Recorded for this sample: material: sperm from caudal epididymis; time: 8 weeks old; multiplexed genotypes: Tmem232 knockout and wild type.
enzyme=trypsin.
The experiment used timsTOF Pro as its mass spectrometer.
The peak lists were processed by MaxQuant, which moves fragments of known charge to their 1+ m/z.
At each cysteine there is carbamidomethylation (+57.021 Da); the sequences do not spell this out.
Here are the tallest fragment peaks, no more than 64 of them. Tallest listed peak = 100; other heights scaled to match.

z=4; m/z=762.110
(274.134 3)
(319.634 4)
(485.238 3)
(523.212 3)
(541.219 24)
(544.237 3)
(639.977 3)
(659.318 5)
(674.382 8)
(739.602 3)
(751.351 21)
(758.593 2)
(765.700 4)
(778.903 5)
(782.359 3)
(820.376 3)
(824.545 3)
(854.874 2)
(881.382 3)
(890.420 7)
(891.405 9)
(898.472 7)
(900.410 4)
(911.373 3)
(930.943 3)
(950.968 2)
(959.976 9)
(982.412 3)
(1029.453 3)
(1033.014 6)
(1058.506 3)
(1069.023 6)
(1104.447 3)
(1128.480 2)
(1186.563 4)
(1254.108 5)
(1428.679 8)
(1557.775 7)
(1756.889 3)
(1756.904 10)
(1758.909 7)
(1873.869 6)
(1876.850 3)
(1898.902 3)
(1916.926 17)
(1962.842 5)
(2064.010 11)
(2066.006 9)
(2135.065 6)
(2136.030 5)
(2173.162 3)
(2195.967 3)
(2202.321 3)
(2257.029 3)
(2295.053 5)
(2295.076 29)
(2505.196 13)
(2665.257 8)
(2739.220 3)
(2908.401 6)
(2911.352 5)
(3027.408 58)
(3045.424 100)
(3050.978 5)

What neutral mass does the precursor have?
With 1.00728 as the proton mass, (m/z − 1.00728) × 4 = 3044.411 Da.

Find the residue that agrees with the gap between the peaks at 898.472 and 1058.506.
The spacing of 160.034 matches cysteine (C) with carbamidomethylation, whose residue mass is 160.031.

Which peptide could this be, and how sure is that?
1) HTAACPLCAFCSLKLEQCHSEASVLR	0.99

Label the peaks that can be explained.
y6 674.38
y8 898.47
y9 1058.51
y10 1186.56
y12 1428.68
y13^2+ 778.90
y15 1756.90
y16 1916.93
y17 2064.01
y18 2135.07
y19 2295.08
y19^3+ 765.70
y21 2505.20
y22 2665.26
y25 2908.40
b5 541.22
b6^2+ 319.63
b7 751.35
b8 911.37
b9 982.41
y16-H2O 1898.90
b5-H2O 523.21
parent 3045.42